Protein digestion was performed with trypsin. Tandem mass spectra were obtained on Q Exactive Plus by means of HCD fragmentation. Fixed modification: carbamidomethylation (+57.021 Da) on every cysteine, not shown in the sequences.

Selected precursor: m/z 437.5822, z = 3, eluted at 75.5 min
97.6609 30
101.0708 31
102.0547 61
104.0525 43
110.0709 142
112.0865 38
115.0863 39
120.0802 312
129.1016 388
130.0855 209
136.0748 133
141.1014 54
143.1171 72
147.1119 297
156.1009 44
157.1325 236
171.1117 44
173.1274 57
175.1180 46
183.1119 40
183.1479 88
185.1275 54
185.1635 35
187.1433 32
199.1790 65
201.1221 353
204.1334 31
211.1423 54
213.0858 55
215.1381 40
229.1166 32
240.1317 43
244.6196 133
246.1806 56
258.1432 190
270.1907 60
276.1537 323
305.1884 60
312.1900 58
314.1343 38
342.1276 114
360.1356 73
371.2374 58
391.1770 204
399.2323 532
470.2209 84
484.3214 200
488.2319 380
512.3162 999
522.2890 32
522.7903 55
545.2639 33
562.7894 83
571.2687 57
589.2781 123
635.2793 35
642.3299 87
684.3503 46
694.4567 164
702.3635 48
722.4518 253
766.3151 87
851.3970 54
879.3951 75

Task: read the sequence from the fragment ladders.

A precursor at m/z 437.5822 with charge 3+ means a neutral mass of 1309.725 Da.

Series: y; read from: C-terminus; start: water plus a proton (19.018):
y1 147.1119: +128.0941 = K
y2 276.1537: +129.0418 = E
y3 391.1770: +115.0233 = D
y4 488.2319: +97.0549 = P
y5 589.2781: +101.0462 = T
y6 702.3635: +113.0854 = L/I
Going from the last y ion to the whole peptide (MH+): 608.37 = an open gap

Start at 1.007 (a proton) and follow the b series from the N-terminus:
b2 270.1907: +269.1834 = a gap that could be L/I + R
b3 399.2323: +129.0416 = E
b4 512.3162: +113.0839 = L/I
b6 722.4518: +210.1356 = a gap that could be L/I + P

Given the precursor mass, the b ion at 512.3162 and the y ion at 702.3635 break bonds that are 97.06 apart: P

These steps get as far as [269.1834 Da]ELPLTPDEK, leaving the gaps open. L stands for leucine or isoleucine, which have the same mass.

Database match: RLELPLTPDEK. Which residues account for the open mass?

269.1834 Da is RL, whose residues add up to 269.185.
Total: 1309.724 Da calculated, 1309.725 Da from the precursor.

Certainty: high
Fragment annotation:
| m/z | ion |
|---|---|
| 512.3162 | b4 |
| 399.2323 | b3 |
| 129.1016 | y1-H2O |
| 488.2319 | y4 |
| 276.1537 | y2 |
| 147.1119 | y1 |
| 722.4518 | b6 |
| 130.0855 | y1-NH3 |
| 391.1770 | y3 |
| 484.3214 | a4 |
| 258.1432 | y2-H2O |
| 694.4567 | a6 |
| 244.6196 | y4++ |
| 589.2781 | y5 |
| 342.1276 | int. PDE |
| 183.1479 | int. LP-CO |
| 470.2209 | y4-H2O |
| 102.0547 | immonium E |
| 270.1907 | b2 |
| 305.1884 | b5++ |
| 371.2374 | a3 |
| 312.1900 | int. PLT |
| 571.2687 | y5-H2O |
| 213.0858 | int. PD |
| 211.1423 | int. LP |
| 702.3635 | y6 |
| 684.3503 | y6-H2O |
| 215.1381 | int. LT |
| 314.1343 | int. TPD |
| 112.0865 | immonium R-NH3 |
| 187.1433 | int. LT-CO |